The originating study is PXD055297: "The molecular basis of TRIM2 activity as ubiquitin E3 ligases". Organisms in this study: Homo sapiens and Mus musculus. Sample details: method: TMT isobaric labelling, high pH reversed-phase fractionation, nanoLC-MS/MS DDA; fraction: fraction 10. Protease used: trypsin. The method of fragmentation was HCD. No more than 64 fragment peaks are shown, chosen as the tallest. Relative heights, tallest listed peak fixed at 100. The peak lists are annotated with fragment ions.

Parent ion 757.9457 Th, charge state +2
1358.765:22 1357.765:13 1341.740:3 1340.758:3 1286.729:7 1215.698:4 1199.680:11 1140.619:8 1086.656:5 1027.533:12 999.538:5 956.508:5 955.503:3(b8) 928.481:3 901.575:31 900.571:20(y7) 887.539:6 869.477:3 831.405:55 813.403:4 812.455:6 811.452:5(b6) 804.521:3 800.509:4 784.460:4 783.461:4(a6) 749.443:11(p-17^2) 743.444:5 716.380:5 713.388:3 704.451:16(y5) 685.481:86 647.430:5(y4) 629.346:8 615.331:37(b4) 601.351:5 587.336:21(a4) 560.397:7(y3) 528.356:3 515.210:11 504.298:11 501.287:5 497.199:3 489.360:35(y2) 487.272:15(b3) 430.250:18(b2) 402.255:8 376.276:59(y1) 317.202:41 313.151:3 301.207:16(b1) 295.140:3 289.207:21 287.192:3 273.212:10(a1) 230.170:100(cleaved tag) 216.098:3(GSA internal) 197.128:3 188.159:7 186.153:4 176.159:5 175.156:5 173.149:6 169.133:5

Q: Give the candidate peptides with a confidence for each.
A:
1. [TMT6plex]-AEGQPVGSALK[TMT6plex] (probable, 90%)
Further peaks fit a co-eluting peptide: [TMT6plex]-SPSQSDPVLK[TMT6plex] [z=2] - b3 501.287, b4 629.346, y4 685.481, b5 716.380, y5 800.509, b6 831.405, y6 887.539, b8 1027.533, y9 1199.680